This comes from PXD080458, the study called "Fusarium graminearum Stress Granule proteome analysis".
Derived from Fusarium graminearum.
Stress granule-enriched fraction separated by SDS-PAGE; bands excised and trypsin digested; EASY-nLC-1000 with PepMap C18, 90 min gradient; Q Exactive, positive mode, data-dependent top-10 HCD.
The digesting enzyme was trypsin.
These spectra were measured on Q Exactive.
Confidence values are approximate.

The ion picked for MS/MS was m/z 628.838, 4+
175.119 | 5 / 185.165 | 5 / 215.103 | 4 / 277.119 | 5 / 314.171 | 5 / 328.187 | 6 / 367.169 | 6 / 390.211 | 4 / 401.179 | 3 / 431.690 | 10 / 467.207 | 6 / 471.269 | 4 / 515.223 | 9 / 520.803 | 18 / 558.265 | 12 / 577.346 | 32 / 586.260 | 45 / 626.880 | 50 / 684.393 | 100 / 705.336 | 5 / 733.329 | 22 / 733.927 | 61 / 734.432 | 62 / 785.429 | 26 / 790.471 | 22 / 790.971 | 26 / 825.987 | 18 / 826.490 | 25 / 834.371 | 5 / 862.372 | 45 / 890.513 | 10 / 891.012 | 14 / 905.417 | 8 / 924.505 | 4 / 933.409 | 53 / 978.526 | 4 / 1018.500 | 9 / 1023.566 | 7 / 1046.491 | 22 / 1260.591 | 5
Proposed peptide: RDENAFEALVDVIVRPAAGVGGTR [99%]
Molecular formula: C108H178N34O35
Calculated mass: 2511.3194 Da
Share of listed intensity explained: 99%
Bonds covered: 15 of 23
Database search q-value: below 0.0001
Source protein: Exoribonuclease phosphorolytic domain-containing protein (FUG_LOCUS257789, A0A2H3G415)
Organism: Gibberella zeae
Residues the ladder does not order: R1-E3, P16-V20, G21-T23
Peak assignments:
| m/z | ion |
|---|---|
| 175.119 | y1+ +R |
| 390.211 | y4+ +GGT |
| 785.429 | y9+ |
| 471.269 | y10++ +R |
| 520.803 | y11++ +V |
| 577.346 | y12++ +I |
| 626.880 | y13++ +V |
| 684.393 | y14++ +D |
| 733.927 | y15++ +V |
| 790.471 | y16++ +L |
| 825.987 | y17++ +A |
| 890.513 | y18++ +E |
| 401.179 | b3+ +RDE |
| 515.223 | b4+ +N |
| 586.260 | b5+ +A |
| 733.329 | b6+ +F |
| 367.169 | b6++ |
| 862.372 | b7+ +E |
| 431.690 | b7++ |
| 933.409 | b8+ +A |
| 467.207 | b8++ |
| 1046.491 | b9+ +L |
| 1260.591 | b11+ +VD |
| 924.505 | y10-NH3+ |
| 1023.566 | y11-NH3+ |
| 558.265 | a5+ |
| 705.336 | a6+ |
| 834.371 | a7+ |
| 905.417 | a8+ |
| 1018.500 | a9+ |
| 215.103 | int VD |
| 277.119 | int FE |
| 314.171 | int EAL |
| 328.187 | int LVD |
| 734.432 | y15++ M+1 |
| 790.971 | y16++ M+1 |
| 826.490 | y17++ M+1 |
| 891.012 | y18++ M+1 |